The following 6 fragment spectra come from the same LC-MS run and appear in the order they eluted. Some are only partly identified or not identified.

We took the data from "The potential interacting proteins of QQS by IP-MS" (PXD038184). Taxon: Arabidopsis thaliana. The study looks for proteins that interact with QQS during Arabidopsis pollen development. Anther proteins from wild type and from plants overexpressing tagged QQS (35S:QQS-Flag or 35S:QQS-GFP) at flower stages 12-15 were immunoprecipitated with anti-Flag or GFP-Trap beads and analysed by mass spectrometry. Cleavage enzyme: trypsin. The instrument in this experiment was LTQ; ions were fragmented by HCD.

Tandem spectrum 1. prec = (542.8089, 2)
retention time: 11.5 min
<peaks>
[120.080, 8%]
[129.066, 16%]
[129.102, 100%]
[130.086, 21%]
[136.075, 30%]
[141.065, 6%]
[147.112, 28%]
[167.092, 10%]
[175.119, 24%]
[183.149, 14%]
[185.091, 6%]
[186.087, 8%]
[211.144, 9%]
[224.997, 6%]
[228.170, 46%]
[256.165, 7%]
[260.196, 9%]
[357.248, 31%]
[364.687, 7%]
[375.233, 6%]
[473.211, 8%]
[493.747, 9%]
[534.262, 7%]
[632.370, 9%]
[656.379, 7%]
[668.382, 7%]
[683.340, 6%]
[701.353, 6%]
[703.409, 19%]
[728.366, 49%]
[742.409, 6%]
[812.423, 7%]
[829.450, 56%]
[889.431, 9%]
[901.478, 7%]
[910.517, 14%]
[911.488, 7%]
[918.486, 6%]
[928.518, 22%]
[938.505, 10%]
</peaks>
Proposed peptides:
  (cam)-VVSNRDPLK: 0.85
  anything else: 0.15
Mods: carbamidomethylation on the N-terminus | Molecular formula: C46H81N15O15 | Mass error: -0.4 ppm | Cleavages seen: 5 of 8 | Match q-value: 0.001
Marked peaks:
y1	147.11
y2	260.20
y3	357.25
y7	829.45
y8	928.52
b2	256.17
b6	728.37
b6++	364.69
b8	938.51
y1-NH3	130.09
y7-NH3	812.42
y8-NH3	911.49
a1	129.10
a2	228.17
int(PL-CO)	183.15
int(PL)	211.14
int(SNRD)	473.21

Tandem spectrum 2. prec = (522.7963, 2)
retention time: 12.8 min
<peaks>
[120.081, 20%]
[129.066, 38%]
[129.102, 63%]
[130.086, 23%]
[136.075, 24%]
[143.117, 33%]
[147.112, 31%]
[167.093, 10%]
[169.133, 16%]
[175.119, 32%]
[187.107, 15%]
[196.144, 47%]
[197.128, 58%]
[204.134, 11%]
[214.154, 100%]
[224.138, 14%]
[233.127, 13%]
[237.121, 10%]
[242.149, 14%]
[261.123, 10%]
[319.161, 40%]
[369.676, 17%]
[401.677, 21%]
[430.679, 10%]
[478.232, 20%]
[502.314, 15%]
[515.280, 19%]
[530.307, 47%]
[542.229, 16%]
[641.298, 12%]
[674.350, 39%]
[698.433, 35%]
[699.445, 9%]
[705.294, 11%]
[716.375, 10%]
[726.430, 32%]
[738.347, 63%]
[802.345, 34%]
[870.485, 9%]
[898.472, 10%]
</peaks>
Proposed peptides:
  RPYIPVD(cam)K: 0.40
  anything else: 0.60
Marked peaks:
y1	147.11
y2	319.16
y4	515.28
b4	530.31
b6	726.43
b7	898.47
y1-H2O	129.10
y1-NH3	130.09
a4	502.31
a6	698.43
a7	870.49
imm Y	136.08

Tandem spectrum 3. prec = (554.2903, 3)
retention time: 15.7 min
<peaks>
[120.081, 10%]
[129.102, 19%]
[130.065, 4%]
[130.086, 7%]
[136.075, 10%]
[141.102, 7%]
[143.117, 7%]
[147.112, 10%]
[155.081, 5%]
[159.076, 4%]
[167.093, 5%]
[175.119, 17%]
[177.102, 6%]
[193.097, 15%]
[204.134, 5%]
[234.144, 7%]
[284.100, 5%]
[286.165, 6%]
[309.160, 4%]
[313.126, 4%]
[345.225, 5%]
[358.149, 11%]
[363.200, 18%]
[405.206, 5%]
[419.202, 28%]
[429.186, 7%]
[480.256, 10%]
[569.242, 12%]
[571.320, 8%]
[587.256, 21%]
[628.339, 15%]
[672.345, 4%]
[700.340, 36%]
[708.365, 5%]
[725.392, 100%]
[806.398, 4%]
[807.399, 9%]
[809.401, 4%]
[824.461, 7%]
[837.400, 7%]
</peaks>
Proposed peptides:
  (cam)-YHASAIHVPGPEVAR: 0.70
  YH(cam)ASAIHVPGPEVAR: 0.05
  anything else: 0.25
Marked peaks under the best match:
y1	175.12
y3	345.23
y5	571.32
y5++	286.17
y6	628.34
y7	725.39
y7++	363.20
y8	824.46
b2	358.15
b3	429.19
b5	587.26
b6	700.34
b7	837.40
b7++	419.20
b13++	708.37
b5-H2O	569.24
a1	193.10
a6	672.35
a7	809.40
int(PG)	155.08
int(AS)	159.08
imm Y	136.08

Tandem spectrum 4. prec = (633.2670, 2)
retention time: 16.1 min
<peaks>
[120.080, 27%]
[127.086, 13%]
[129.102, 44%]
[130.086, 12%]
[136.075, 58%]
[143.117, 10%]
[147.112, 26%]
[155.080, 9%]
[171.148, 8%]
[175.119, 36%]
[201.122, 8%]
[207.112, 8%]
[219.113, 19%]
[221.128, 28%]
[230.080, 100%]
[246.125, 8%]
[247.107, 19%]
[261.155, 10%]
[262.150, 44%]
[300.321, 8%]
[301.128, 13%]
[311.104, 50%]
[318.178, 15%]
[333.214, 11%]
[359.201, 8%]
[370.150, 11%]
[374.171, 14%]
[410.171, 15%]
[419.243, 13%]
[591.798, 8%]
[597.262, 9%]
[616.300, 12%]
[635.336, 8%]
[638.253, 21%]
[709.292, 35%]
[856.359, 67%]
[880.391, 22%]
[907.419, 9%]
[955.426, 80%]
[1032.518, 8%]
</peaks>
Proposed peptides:
  YM(ox)VFAC(pam)SDSR: 0.70
  anything else: 0.30
Marked peaks:
y1	175.12
y2	262.15
y5	638.25
y6	709.29
y7	856.36
y8	955.43
b2	311.10
b3	410.17
b2-CH4SO	247.11
int(FA)	219.11
int(VFA)	318.18
imm F	120.08
imm Y	136.08

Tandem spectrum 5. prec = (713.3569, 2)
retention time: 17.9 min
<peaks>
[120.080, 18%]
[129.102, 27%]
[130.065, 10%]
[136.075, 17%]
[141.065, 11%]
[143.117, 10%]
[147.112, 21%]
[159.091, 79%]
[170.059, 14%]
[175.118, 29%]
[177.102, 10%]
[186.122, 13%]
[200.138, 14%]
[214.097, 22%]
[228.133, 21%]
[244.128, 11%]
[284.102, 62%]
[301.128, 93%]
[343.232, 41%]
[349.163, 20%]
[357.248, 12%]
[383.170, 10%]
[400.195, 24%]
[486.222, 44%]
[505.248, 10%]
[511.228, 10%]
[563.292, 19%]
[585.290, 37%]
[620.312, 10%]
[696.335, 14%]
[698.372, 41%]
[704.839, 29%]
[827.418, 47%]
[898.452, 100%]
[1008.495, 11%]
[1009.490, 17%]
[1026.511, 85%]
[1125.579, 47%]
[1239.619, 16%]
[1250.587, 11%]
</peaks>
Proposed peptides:
  WNVQAEIVHC(pam)R: 0.90
Mods: propionamide on C10 | Molecular formula: C62H96N20O17S | Mass error: +0.7 ppm | Cleavages seen: 10 of 10 | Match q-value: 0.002
Marked peaks:
y1	175.12
y2	349.16
y3	486.22
y4	585.29
y5	698.37
y6	827.42
y7	898.45
y8	1026.51
y9	1125.58
y9++	563.29
y10	1239.62
y10++	620.31
b2	301.13
b3	400.20
y8-H2O	1008.50
y8-NH3	1009.49
y8-NH3++	505.25
b2-NH3	284.10
b3-NH3	383.17
b4-NH3	511.23
precursor-NH3++	704.84
int(VQ-CO)	200.14
int(VQ)	228.13
imm W	159.09

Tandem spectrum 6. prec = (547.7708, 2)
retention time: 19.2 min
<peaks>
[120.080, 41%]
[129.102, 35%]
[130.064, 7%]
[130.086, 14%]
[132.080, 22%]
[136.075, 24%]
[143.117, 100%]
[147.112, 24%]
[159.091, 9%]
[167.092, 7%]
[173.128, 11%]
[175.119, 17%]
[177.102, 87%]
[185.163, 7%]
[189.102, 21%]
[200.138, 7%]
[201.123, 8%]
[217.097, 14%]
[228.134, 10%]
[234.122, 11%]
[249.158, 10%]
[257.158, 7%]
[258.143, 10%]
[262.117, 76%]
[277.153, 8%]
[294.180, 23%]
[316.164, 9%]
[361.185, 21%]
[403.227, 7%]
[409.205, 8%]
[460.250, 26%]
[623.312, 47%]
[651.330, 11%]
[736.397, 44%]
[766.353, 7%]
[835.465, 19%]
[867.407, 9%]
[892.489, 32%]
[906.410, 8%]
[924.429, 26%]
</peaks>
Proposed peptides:
  (cam)-IGTDIEDFK: 0.85
  anything else: 0.15
Mods: carbamidomethylation on the N-terminus | Molecular formula: C48H75N11O18 | Mass error: -1.9 ppm | Cleavages seen: 7 of 8 | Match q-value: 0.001
Marked peaks:
y1	147.11
y2	294.18
y3	409.21
y5	651.33
y6	766.35
y7	867.41
y8	924.43
b2	228.13
y1-H2O	129.10
y1-NH3	130.09
y2-NH3	277.15
y8-H2O	906.41
a1	143.12
a2	200.14
imm F	120.08